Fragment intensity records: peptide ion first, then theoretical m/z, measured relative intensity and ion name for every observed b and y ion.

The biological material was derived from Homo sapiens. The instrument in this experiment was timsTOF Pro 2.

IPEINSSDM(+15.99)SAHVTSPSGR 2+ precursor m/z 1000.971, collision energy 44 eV
BEGIN PEAKS
340.187 | 96 [b3]
503.257 | 59 [y5]
604.305 | 100 [y6]
840.432 | 58 [y8]
911.469 | 72 [y9]
998.501 | 45 [y10]
1003.440 | 59 [b9]
1548.671 | 30 [y15]
END PEAKS

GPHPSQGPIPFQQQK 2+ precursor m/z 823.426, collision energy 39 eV
BEGIN PEAKS
275.171 | 71 [y2]
292.140 | 100 [b3]
403.230 | 28 [y3]
476.225 | 33 [b5]
531.289 | 31 [y4]
604.284 | 35 [b6]
661.305 | 54 [b7]
678.357 | 45 [y5]
775.410 | 63 [y6]
871.442 | 60 [b9]
985.547 | 28 [y8]
1042.568 | 20 [y9]
1170.627 | 31 [y10]
1243.622 | 45 [b12]
1354.711 | 14 [y12]
END PEAKS

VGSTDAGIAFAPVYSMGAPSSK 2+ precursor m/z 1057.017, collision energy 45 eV
BEGIN PEAKS
418.230 | 97 [y4]
489.267 | 100 [y5]
546.288 | 67 [y6]
588.262 | 63 [b7]
677.329 | 57 [y7]
701.346 | 55 [b8]
764.361 | 69 [y8]
919.452 | 86 [b10]
927.424 | 17 [y9]
990.489 | 93 [b11]
1123.545 | 30 [y11]
1194.582 | 62 [y12]
1341.651 | 47 [y13]
1412.688 | 68 [y14]
END PEAKS

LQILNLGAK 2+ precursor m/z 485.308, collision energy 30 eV
BEGIN PEAKS
242.150 | 15 [b2]
275.171 | 14 [y3]
355.234 | 10 [b3]
388.255 | 9 [y4]
468.318 | 10 [b4]
502.298 | 34 [y5]
582.361 | 7 [b5]
615.382 | 51 [y6]
728.466 | 100 [y7]
856.525 | 19 [y8]
END PEAKS

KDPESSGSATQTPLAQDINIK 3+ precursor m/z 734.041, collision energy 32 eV
BEGIN PEAKS
457.769 | 32 [y8++]
470.225 | 18 [b4]
487.324 | 15 [y4]
506.295 | 60 [y9++]
544.746 | 24 [b11++]
556.819 | 60 [y10++]
557.257 | 20 [b5]
595.270 | 100 [b12++]
602.351 | 17 [y5]
643.797 | 27 [b13++]
644.289 | 16 [b6]
671.372 | 28 [y12++]
701.310 | 16 [b7]
730.409 | 28 [y6]
788.342 | 17 [b8]
801.446 | 33 [y7]
859.379 | 13 [b9]
865.950 | 49 [y17++]
914.531 | 22 [y8]
960.427 | 20 [b10]
1011.583 | 49 [y9]
1088.485 | 9 [b11]
1112.631 | 25 [y10]
1189.533 | 18 [b12]
END PEAKS

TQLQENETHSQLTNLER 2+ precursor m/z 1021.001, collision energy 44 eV
BEGIN PEAKS
343.198 | 89 [b3]
471.256 | 100 [b4]
600.299 | 79 [b5]
632.336 | 57 [y5]
960.511 | 84 [y8]
1081.491 | 75 [b9]
1097.570 | 46 [y9]
END PEAKS

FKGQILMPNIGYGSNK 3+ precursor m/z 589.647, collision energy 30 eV
BEGIN PEAKS
261.156 | 40 [y2]
405.209 | 39 [y4]
426.714 | 13 [y8++]
458.260 | 47 [b8++]
461.251 | 41 [b4]
475.241 | 100 [y9++]
515.281 | 46 [b9++]
540.761 | 62 [y10++]
568.273 | 45 [y5]
571.823 | 3 [b10++]
574.335 | 54 [b5]
625.294 | 93 [y6]
687.419 | 80 [b6]
738.378 | 50 [y7]
810.432 | 41 [y15++]
818.459 | 62 [b7]
852.421 | 36 [y8]
949.474 | 48 [y9]
1029.555 | 30 [b9]
1193.598 | 36 [y11]
END PEAKS